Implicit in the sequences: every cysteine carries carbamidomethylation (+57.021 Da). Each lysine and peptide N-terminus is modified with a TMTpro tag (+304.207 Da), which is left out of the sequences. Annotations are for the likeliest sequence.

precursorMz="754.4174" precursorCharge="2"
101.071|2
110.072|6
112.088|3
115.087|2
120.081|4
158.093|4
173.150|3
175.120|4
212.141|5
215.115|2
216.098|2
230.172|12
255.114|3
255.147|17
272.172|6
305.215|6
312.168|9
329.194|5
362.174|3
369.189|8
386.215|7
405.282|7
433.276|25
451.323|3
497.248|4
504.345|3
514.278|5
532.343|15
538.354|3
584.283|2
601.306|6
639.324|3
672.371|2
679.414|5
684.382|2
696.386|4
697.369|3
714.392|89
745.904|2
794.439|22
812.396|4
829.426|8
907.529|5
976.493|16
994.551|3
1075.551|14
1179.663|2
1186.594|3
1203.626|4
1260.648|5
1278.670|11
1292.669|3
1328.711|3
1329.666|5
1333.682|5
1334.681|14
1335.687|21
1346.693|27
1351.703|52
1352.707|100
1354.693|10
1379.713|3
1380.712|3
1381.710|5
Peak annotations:
y1: 175.120
y2: 272.172
y3: 329.194
y4: 386.215
y5: 514.278
y6: 601.306
y7: 714.392
y8: 829.426
y9: 976.493
y10: 1075.551
b1: 433.276
b2: 532.343
b3: 679.414
b4: 794.439
b5: 907.529
b6: 994.551
y1-NH3: 158.093
y2-NH3: 255.147
y3-NH3: 312.168
y4-NH3: 369.189
y5-NH3: 497.248
y6-NH3: 584.283
y7-H2O: 696.386
y7-NH3: 697.369
y8-NH3: 812.396
a1: 405.282
a2: 504.345
precursor-NH3²⁺: 745.904
SQ internal: 216.098
VFD internal: 362.174
Q immonium: 101.071
R-NH3 immonium: 112.088
F immonium: 120.081
cleaved tag: 305.215
Possible sequences:
  QVFDLSQGGPR, probability 0.99
Theoretical neutral mass: 1506.8115 Da
Bonds covered: 10 of 10
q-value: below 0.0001
Protein: Diacylglycerol kinase zeta (Dgkz, Q80UP3)
Taxon: Mus musculus
Precursor neutral mass: 1506.820 Da

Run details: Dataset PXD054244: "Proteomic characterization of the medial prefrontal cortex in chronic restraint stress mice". Organism(s): Mus musculus. Sample details: material: medial prefrontal cortex. Enzyme used for proteolysis: trypsin. The instrument in this experiment was Orbitrap Fusion Lumos.